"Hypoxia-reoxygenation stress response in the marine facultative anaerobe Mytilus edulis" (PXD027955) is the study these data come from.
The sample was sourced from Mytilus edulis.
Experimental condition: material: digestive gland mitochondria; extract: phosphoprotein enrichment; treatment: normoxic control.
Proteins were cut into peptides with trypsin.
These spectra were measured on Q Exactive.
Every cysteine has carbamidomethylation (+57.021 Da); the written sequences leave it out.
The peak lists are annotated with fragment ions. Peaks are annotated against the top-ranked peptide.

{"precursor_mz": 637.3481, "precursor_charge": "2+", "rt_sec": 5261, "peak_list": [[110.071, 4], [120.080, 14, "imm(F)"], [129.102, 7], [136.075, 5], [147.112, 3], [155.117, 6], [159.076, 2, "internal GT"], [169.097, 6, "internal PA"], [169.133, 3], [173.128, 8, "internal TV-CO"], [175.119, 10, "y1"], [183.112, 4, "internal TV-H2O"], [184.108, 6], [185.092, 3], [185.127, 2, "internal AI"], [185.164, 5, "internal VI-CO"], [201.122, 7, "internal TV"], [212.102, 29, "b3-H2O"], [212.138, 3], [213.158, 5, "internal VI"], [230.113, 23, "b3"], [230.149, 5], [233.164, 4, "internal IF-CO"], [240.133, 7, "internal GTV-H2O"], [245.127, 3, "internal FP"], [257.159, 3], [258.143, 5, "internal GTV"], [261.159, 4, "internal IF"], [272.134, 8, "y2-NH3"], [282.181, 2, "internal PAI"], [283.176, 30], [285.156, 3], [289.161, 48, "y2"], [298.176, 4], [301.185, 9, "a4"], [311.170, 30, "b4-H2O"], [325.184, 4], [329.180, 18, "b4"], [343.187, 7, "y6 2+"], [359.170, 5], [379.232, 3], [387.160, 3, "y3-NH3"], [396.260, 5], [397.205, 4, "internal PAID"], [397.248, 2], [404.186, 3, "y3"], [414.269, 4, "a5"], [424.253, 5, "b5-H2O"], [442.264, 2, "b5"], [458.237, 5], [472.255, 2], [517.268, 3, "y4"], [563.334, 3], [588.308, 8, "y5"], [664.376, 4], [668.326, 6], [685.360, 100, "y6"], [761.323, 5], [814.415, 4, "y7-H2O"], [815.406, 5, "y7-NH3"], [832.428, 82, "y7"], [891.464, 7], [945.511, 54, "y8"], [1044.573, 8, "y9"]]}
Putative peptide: AGTVIFPAIDNR - 0.99
PTMs: none; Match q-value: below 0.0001; Order not fixed by the main ion series: A1-T3